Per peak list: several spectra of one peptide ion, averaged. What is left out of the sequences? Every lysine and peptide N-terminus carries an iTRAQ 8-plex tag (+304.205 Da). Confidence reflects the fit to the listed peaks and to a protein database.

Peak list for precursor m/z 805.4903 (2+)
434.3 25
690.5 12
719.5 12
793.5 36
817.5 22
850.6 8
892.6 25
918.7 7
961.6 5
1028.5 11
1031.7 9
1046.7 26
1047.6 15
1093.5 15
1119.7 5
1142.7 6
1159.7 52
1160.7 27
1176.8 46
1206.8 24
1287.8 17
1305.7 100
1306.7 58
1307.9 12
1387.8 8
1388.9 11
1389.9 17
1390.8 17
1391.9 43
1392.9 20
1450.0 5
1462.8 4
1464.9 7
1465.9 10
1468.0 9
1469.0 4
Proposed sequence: EGNIVTQIK (0.99)
Modifications: only the fixed ones
Share of listed intensity explained: 41%
Bond coverage: 7 of 8
Protein's organism: Arabidopsis thaliana
Matched peaks: 434.3 = b1, 793.5 = y4, 817.5 = b5, 892.6 = y5, 918.7 = b6, 1028.5 = b7-H2O, 1046.7 = b7, 1047.6 = b7 M+1, 1119.7 = y7, 1142.7 = b8-NH3, 1159.7 = b8, 1160.7 = b8 M+1, 1176.8 = y8

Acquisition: Sample: Arabidopsis thaliana. MS/MS fragmentation: CID. Fragment m/z values are accurate only to about 0.5.